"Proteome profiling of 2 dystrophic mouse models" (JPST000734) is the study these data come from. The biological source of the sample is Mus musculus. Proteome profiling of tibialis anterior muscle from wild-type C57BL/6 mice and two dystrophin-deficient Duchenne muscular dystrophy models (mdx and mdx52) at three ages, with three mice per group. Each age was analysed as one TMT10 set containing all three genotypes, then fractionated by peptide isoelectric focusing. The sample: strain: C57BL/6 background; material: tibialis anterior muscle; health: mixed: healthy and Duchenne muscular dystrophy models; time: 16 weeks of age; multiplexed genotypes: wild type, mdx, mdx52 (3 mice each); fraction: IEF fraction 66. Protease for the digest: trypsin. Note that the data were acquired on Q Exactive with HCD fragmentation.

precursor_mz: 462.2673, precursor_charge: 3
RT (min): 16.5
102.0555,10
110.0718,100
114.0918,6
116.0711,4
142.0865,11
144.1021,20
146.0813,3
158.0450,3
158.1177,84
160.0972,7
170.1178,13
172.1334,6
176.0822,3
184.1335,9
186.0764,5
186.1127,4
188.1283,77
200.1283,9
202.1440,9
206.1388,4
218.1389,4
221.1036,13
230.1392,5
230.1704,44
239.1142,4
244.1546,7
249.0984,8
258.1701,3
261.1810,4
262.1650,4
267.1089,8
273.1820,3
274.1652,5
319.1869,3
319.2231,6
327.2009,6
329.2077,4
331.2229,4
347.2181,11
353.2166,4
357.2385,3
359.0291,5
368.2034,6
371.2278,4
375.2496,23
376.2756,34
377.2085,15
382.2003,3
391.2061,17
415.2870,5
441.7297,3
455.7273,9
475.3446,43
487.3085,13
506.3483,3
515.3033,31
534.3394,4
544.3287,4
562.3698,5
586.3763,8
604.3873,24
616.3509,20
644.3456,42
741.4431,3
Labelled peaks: 110.0718 immonium H; 230.1704 cleaved tag; 475.3446 y2; 644.3456 b3; 376.2756 y1; 515.3033 b2; 604.3873 y3; 616.3509 a3; 391.2061 b4^2; 487.3085 a2; 102.0555 immonium E; 455.7273 b5^2; 267.1089 EH internal; 249.0984 EH-H2O internal; 586.3763 y3-H2O; 371.2278 y4^2; 239.1142 EH-CO internal; 382.2003 b4-H2O^2; 741.4431 y4
Peptide: (tmt)-GK(succ)EHEVK(tmt)
How sure: fairly confident, 90%
Could also be: n/a
PTMs: a TMT 6/10/11-plex tag on the N-terminus, succinylation on K2 and a TMT 6/10/11-plex tag on K7
Calculated monoisotopic mass: 1383.7764 Da
Precursor mass error: +2.7 ppm
Explained intensity: 49%
Bonds covered: 5 of 6
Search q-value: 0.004
Source protein: Laminin subunit gamma-1 (Lamc1, P02468)
Residues: 1314-1320
Protein's organism: Mus musculus
Observed mass: 1383.780 Da
Residues the ladder does not order: G1-K2